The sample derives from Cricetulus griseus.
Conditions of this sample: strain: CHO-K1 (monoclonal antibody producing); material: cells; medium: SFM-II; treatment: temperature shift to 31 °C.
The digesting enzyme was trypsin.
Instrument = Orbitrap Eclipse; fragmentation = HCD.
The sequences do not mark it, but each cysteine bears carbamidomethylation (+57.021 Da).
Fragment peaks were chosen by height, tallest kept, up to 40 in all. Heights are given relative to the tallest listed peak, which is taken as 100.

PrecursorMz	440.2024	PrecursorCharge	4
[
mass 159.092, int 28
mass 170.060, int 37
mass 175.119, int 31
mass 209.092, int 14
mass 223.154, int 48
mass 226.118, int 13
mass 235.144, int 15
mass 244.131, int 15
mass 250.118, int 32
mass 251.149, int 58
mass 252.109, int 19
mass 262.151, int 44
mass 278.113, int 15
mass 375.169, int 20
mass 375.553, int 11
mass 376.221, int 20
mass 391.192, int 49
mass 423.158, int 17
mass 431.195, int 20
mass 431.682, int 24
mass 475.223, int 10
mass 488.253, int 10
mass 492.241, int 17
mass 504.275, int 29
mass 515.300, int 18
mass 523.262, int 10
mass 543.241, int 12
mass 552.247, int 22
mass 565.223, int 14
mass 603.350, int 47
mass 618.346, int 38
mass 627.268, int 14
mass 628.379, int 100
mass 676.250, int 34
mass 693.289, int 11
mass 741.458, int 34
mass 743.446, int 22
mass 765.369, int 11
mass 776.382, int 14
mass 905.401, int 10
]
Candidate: DKMINGGHYSYTESR [99%]
Chemical formula: C74H112N22O26S
Monoisotopic mass: 1756.7839 Da
Bonds covered: 9 of 14
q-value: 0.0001
Protein match: protein deglycase (Park7, G3IEU2)
Taxon: Cricetulus griseus
Fragment matches: 391.192 (y3) | 262.151 (y2) | 175.119 (y1) | 552.247 (b10 2+) | 375.169 (b3) | 252.109 (int GGH) | 492.241 (y4) | 244.131 (b2) | 627.268 (y11-NH3 2+) | 226.118 (b2-H2O) | 543.241 (b10-H2O 2+) | 488.253 (b4) | 905.401 (y7)